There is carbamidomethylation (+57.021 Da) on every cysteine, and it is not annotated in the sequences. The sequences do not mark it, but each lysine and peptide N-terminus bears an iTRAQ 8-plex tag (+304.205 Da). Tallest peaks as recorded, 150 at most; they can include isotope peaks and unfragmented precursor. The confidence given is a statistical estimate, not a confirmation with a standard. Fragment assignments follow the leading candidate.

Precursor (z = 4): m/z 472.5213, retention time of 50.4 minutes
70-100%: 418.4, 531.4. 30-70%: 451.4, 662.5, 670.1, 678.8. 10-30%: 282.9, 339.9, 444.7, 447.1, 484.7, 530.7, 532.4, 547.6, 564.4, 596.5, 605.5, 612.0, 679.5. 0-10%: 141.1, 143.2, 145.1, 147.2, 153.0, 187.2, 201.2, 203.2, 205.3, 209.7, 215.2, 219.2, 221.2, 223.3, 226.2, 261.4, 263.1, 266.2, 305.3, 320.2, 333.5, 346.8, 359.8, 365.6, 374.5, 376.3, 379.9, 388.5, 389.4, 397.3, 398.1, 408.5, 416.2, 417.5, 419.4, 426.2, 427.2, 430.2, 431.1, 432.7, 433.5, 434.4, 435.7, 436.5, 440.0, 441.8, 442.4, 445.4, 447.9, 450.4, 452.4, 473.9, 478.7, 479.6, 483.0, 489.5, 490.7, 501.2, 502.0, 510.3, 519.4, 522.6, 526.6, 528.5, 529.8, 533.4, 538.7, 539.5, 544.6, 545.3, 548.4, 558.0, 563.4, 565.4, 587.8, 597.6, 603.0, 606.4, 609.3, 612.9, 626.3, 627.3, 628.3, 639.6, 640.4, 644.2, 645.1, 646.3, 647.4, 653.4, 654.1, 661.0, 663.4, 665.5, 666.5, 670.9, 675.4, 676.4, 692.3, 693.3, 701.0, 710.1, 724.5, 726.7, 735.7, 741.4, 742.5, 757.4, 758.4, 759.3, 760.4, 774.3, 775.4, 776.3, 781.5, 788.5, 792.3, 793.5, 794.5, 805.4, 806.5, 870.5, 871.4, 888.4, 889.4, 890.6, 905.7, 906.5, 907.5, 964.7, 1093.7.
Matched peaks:
  451.4 y1
  564.4 y2
  282.9 y2^2+
  665.5 y3
  605.5 y8^2+
  678.8 y9^2+
  418.4 b1
  531.4 b2
  266.2 b2^2+
  339.9 b3^2+
  793.5 b4
  612.0 b8^2+
  662.5 b9^2+
  596.5 y8-H2O^2+
  670.1 y9-H2O^2+
  653.4 b9-H2O^2+
  547.6 b7^2+ or y7^2+
  419.4 b1 13C
  452.4 y1 13C
  532.4 b2 13C
  565.4 y2 13C
  666.5 y3 13C
Potential peptides: {"LIFDGNEETLK": "secure, 99%"}
Mods: only the fixed ones; Precursor error: -2.6 ppm; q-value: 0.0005; Observed mass: 1886.056 Da

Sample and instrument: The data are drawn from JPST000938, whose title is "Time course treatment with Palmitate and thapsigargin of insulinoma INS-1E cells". Sample from Rattus rattus. The sample: material: INS-1E insulinoma cells; strain: INS-1E. The protein sample was treated with trypsin for digestion. How were the spectra acquired? On LTQ Orbitrap Velos, using CID. Fragment m/z values are accurate only to about 0.5.